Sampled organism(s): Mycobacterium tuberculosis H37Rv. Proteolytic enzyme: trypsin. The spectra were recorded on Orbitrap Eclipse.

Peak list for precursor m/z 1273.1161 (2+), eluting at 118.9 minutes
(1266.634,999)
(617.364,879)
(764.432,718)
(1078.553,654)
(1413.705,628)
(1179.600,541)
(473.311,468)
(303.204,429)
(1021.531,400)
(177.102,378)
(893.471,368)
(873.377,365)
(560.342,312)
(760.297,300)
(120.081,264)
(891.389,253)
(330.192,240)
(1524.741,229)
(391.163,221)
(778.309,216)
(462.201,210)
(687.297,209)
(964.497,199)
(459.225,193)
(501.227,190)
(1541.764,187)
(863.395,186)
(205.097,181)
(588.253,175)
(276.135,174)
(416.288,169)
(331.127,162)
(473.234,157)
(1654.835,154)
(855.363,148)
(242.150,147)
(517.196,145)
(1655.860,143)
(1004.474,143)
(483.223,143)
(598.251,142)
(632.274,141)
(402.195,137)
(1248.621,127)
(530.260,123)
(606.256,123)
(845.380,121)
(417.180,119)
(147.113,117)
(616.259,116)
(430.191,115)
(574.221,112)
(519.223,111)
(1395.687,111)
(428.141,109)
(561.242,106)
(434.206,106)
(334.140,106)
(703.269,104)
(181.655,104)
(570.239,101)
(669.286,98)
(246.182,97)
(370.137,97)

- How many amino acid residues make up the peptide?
  27 amino acid residues.

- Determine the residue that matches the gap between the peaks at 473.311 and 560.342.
  Delta = 87.031; match: serine (S) (residue mass 87.032).

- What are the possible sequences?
  GFADAGSDGIIQFSTGGAEFGSGLGVK
Estimated probability: 0.99

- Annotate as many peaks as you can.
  {"y(1) +K": 147.11, "y(2) +V": 246.18, "y(3) +G": 303.20, "y(4) +L": 416.29, "y(5) +G": 473.31, "y(6) +S": 560.34, "y(7) +G": 617.36, "y(8) +F": 764.43, "y(9) +E": 893.47, "y(11) +GA": 1021.53, "y(12) +G": 1078.55, "y(13) +T": 1179.60, "y(14) +S": 1266.63, "y(15) +F": 1413.71, "y(16) +Q": 1541.76, "y(17) +I": 1654.84, "b(2) +GF": 205.10, "b(3) +A": 276.14, "b(4) +D": 391.16, "b(5) +A": 462.20, "b(6) +G": 519.22, "b(7) +S": 606.26, "b(9) +DG": 778.31, "b(10) +I": 891.39, "b(11) +I": 1004.47, "y(14)-H2O": 1248.62, "y(15)-H2O": 1395.69, "y(16)-NH3": 1524.74, "b(8)-H2O": 703.27, "b(9)-H2O": 760.30, "b(10)-H2O": 873.38, "a(2)": 177.10, "a(5)": 434.21, "a(10)": 863.40, "int(IQ)": 242.15, "int(DAGS)": 331.13, "int(FAD)": 334.14, "immonium F": 120.08}